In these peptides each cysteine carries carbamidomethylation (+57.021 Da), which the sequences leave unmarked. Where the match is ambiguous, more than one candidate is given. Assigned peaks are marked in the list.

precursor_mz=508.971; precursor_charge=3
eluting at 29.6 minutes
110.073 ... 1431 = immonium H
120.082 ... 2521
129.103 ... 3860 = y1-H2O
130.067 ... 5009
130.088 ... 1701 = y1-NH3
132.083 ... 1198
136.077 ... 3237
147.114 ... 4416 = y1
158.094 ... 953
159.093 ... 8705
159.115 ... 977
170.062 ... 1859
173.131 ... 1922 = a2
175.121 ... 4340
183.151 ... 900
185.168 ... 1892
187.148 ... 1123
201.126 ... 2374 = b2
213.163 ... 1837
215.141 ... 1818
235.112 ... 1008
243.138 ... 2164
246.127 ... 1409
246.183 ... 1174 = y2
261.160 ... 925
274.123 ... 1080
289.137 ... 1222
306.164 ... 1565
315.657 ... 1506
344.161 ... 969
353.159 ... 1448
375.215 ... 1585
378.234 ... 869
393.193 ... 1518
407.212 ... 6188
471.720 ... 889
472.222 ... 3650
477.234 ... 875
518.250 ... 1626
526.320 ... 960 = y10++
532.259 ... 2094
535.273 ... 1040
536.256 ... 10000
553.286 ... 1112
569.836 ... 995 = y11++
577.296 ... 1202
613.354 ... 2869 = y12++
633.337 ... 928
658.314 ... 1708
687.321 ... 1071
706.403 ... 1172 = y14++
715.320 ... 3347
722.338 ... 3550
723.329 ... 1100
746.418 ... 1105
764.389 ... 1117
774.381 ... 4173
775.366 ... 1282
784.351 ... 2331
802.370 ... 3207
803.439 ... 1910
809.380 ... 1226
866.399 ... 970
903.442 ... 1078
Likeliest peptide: LSVSSGGQHTVLLVK
Reliability: 0.90
Calculated mass: 1523.8671 Da
Share of listed intensity explained: 17%
Backbone bonds with an ion: 7 of 14
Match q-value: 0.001
Source protein: Regulator of chromosome condensation (RCC1, P18754)
Position in protein: 402-416

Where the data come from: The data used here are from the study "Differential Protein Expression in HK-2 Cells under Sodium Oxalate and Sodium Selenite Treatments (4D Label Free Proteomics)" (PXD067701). Taxonomy: Homo sapiens. Experimental condition: strain: HK-2; material: cells; treatment: sodium oxalate. The protein sample was treated with trypsin for digestion. Fragment spectra were generated by HCD and measured on Q Exactive.